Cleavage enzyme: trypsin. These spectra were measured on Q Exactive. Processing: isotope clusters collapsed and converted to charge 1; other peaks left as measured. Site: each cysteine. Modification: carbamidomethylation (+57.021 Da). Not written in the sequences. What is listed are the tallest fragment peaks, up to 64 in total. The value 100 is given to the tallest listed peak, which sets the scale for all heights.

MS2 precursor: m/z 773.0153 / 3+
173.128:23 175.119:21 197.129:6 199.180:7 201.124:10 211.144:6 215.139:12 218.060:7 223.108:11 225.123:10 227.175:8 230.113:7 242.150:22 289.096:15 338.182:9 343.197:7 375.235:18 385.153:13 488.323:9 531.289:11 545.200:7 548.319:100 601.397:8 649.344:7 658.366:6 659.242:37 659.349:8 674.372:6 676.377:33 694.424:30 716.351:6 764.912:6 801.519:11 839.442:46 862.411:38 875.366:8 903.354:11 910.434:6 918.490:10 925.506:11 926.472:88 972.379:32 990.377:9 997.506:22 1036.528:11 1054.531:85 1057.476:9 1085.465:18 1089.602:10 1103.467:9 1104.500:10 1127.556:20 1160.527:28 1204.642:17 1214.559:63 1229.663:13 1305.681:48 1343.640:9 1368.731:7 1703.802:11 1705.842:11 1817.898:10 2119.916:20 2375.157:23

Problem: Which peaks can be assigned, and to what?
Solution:
175.119 → y1 +R
338.182 → y2 +Y
548.319 → y4 +PL
676.377 → y5 +Q
839.442 → y6 +Y
926.472 → y7 +S
997.506 → y8 +A
1054.531 → y9 +G
1214.559 → y10 +C
545.200 → b4
659.242 → b5 +N
903.354 → b7 +PF
531.289 → y4-NH3
659.349 → y5-NH3
1036.528 → y9-H2O
972.379 → b8-H2O
1085.465 → b9-H2O
875.366 → a7
173.128 → SI-CO internal
201.124 → SI internal
211.144 → PL internal
218.060 → CG internal
289.096 → CGA internal

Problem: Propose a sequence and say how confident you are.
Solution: YDEHNPFSICGASYQPLYR 0.99